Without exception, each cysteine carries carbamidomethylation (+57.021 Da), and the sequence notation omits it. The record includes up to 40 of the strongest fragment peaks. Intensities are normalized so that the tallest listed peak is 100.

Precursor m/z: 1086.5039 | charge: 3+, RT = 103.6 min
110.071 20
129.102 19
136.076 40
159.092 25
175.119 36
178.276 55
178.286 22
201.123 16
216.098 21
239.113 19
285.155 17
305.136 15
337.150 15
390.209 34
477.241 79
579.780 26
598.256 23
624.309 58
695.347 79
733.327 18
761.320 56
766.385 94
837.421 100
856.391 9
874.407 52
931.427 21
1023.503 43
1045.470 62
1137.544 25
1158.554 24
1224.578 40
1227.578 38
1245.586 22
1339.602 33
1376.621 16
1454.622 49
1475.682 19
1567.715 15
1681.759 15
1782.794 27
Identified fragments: 175.119: y1 +R; 390.209: y3 +SQ; 477.241: y4 +S; 624.309: y5 +F; 695.347: y6 +A; 766.385: y7 +A; 837.421: y8 +A; 1023.503: y9 +W; 1137.544: y10 +N; 1224.578: y11 +S; 1339.602: y12 +D; 1454.622: y13 +D; 1567.715: y14 +L; 1681.759: y15 +N; 1782.794: y16 +T; 239.113: b2 +HT; 598.256: b6; 761.320: b7 +Y; 874.407: b8 +L; 931.427: b9 +G; 1045.470: b10 +N; 1158.554: b11 +L; 579.780: b11²⁺; 1245.586: b12 +S; 1376.621: b13 +M; 1475.682: b14 +V; 856.391: b8-H2O; 1227.578: b12-H2O; 733.327: a7; 201.123: internal LS; 216.098: internal QS; 285.155: internal LGN; 110.071: H immonium; 136.076: Y immonium; 159.092: W immonium
ID: HTQSSGYLGNLSMVTNLDDSNWAAAFSSQR - confident
Formula: C138H209N41O49S; Intensity explained: 91%; Bonds covered: 24 of 29; Taxon: Mus musculus; Observed mass: 3256.490 Da; Order taken from the database: H1-T2, Q3-G6, S28-Q29

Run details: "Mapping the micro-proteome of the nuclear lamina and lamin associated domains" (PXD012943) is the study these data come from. The sample comes from Mus musculus. Proteins were subjected to digestion with trypsin. MS instrument: LTQ Orbitrap | fragmentation: HCD.